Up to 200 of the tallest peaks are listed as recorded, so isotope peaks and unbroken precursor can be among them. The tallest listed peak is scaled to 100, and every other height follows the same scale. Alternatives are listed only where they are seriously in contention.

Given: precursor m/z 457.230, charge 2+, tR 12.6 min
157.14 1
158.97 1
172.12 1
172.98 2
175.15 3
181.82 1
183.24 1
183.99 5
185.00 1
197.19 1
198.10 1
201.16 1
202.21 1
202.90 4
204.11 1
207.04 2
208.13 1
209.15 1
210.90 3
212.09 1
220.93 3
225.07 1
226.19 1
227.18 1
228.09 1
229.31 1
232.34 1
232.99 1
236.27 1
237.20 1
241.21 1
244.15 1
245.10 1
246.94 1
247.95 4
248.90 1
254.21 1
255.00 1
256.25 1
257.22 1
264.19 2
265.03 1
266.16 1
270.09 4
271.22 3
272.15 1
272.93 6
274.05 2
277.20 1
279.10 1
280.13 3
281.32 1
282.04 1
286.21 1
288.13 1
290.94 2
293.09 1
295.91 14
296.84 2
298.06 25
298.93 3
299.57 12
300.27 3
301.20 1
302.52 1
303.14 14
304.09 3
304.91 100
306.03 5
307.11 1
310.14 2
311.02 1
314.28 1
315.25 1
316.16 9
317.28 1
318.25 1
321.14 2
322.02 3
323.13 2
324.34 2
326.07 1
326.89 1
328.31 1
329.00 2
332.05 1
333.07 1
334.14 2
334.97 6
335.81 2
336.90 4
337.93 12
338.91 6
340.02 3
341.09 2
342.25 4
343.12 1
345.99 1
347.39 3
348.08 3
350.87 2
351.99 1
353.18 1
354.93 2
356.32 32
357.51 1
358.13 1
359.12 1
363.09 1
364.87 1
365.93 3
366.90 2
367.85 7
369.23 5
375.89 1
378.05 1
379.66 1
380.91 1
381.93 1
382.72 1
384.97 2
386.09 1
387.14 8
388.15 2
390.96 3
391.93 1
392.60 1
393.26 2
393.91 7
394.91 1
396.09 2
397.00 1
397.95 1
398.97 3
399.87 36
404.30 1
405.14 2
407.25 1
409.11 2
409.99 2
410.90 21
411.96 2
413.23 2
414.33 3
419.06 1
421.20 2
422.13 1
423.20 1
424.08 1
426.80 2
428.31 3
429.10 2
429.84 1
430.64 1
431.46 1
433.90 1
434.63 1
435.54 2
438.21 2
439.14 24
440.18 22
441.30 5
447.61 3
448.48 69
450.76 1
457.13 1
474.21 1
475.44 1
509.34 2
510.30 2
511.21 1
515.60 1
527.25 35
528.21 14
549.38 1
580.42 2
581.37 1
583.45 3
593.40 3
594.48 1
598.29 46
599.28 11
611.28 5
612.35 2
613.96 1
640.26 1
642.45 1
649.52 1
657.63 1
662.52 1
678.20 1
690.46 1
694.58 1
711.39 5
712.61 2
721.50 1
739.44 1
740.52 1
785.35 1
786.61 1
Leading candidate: DSLASHQR 99%
Mods: none | Formula: C36H60N14O14 | Measured neutral mass: 912.445 Da | Residues the ladder does not order: Q7-R8
Fragment annotation:
303.14  y2
440.18  y3
527.25  y4
598.29  y5
299.57  y5++
711.39  y6
356.32  y6++
399.87  y7++
316.16  b3
387.14  b4
611.28  b6
509.34  y4-H2O
298.06  b3-H2O
369.23  b4-H2O
448.48  parent-H2O++
388.15  b4 isotope
441.30  y3 isotope
528.21  y4 isotope
599.28  y5 isotope
612.35  b6 isotope

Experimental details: Taxonomy: Acidithiobacillus caldus. Digestion of the proteins employed trypsin. Fragmentation was carried out by CID, with LTQ Orbitrap Elite as the instrument. Fragments were measured at unit resolution, so match them within 0.5 m/z.